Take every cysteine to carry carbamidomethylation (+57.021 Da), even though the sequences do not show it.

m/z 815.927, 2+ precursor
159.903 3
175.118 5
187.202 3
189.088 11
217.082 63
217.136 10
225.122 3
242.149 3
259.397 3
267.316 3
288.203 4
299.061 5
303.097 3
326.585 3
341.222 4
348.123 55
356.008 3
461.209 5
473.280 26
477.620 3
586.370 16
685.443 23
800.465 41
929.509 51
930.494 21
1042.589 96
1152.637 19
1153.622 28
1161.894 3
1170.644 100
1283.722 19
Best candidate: SEMIQLEDVLGQLR [near certain]
PTMs: none
Chemical formula: C69H119N19O24S
Matched intensity: 89%
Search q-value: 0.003
Protein: E3 ubiquitin protein ligase (LOC113491748, A0A7E5V8V6)
Protein positions: 406-419
Taxon: Trichoplusia ni
Order taken from the database: S1-E2, G11-Q12
Peak assignments:
175.118 y(1)
189.088 a(2)
217.082 b(2)
242.149 int(IQ)
288.203 y(2)
348.123 b(3)
461.209 b(4)
473.280 y(4)
586.370 y(5)
685.443 y(6)
800.465 y(7)
929.509 y(8)
1042.589 y(9)
1152.637 y(10)-18
1153.622 y(10)-17
1170.644 y(10)
1283.722 y(11)

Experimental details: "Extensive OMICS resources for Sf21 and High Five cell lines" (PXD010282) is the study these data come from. The study's record names Spodoptera frugiperda and Trichoplusia ni. Recorded for this sample: strain: High Five; material: cells; extract: tryptic peptides, high pH reversed-phase prefractionated; method: MaxQuant Andromeda peak list, HCD FTMS. Proteins were cut into peptides with trypsin. Processing: isotope clusters collapsed and converted to charge 1; other peaks left as measured.